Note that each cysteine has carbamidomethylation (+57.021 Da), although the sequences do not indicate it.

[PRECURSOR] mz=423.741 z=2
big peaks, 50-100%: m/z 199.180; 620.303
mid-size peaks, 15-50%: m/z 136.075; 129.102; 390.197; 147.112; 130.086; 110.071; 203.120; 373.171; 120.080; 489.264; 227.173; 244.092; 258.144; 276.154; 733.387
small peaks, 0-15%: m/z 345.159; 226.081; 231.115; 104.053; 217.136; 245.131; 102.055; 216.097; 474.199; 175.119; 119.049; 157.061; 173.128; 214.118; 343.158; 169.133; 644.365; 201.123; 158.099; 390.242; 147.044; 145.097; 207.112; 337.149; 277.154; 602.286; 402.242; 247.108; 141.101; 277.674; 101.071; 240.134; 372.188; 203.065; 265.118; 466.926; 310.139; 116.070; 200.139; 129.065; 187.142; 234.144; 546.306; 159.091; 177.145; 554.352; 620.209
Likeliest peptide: IIMVNEK
Certainty: confident, 99%
Calculated monoisotopic mass: 845.4681 Da; Share of listed intensity explained: 71%; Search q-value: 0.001
Fragment ions: y1 (147.11), y2 (276.15), y3 (390.20), y4 (489.26), y5 (620.30), y6 (733.39), b2 (227.17), y1-H2O (129.10), y1-NH3 (130.09), y2-H2O (258.14), y3-H2O (372.19), y3-NH3 (373.17), a2 (199.18), int MV-CO (203.12), int VN (214.12), int NE-CO (216.10), int IM-CO (217.14), int NE-H2O (226.08), int MV (231.12), int NE (244.09), int IM (245.13), int VNE (343.16), int MVN (345.16), int MVNE (474.20), immonium E (102.06), immonium M (104.05)

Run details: Digested with trypsin. These are HCD spectra acquired on Q Exactive.